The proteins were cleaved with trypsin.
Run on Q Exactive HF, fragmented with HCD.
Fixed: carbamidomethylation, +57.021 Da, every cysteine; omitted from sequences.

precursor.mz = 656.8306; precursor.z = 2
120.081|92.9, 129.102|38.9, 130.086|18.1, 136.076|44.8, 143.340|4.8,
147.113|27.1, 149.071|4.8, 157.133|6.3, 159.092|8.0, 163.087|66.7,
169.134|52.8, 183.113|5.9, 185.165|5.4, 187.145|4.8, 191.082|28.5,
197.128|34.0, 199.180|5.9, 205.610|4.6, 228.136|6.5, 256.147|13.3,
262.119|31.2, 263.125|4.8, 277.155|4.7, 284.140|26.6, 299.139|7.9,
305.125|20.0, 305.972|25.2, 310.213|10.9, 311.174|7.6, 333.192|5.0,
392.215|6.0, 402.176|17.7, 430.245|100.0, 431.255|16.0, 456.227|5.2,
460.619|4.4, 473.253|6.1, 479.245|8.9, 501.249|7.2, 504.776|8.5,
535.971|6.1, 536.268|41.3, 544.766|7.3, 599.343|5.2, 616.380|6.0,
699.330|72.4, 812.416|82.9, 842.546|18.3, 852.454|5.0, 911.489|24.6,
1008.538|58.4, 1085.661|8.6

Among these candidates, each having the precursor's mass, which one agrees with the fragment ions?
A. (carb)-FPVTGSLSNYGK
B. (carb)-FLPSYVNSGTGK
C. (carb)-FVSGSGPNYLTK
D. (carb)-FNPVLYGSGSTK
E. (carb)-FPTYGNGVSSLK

(carb)-FNPVLYGSGSTK, listed as D. Per candidate, the matched b and y ions number 2 for A, 2 for B, 2 for C, 13 for D and 2 for E.

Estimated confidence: 90%
Peak annotations:
* 147.113 = y1
* 392.215 = y4
* 479.245 = y5
* 536.268 = y6
* 699.330 = y7
* 812.416 = y8
* 911.489 = y9
* 1008.538 = y10
* 504.776 = y10²⁺
* 191.082 = b1
* 305.125 = b2
* 402.176 = b3
* 501.249 = b4
* 129.102 = y1-H2O
* 130.086 = y1-NH3
* 163.087 = a1
* 473.253 = a4
* 169.134 = internal PV-CO
* 197.128 = internal PV
* 277.155 = internal LY
* 310.213 = internal PVL
* 311.174 = internal NPV
* 120.081 = Imm-F
* 136.076 = Imm-Y